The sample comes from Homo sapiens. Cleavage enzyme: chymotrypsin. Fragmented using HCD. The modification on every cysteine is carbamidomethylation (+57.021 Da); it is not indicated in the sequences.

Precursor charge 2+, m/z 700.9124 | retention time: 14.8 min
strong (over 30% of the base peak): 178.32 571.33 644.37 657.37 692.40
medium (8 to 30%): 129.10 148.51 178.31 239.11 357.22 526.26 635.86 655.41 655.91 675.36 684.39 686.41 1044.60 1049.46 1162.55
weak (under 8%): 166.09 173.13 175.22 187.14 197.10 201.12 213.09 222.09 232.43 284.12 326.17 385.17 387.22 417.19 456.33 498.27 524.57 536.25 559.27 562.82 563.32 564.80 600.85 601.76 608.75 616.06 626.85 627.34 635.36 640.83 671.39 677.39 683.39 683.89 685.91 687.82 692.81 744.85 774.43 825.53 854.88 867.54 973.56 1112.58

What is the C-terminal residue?
Leucine or isoleucine, L/I.

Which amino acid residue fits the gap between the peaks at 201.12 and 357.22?
The observed gap, 156.10, agrees with the residue mass of arginine (R), 156.10.

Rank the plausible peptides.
{"SLRAAKVVCRQL": "99%"}

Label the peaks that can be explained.
a2 173.13; b2 201.12; b3 357.22; y4-17 559.27; b10-17(2+) 562.82; b10-17(2+)+i 563.32; b10(2+) 571.33; y10(2+) 600.85; b11-17(2+) 626.85; b11(2+) 635.36; y5 675.36; prec-17(2+) 692.40; y6 774.43; b8 825.53; y8 973.56; y9 1044.60

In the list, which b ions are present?
b2, b3, b8, b10 and b11.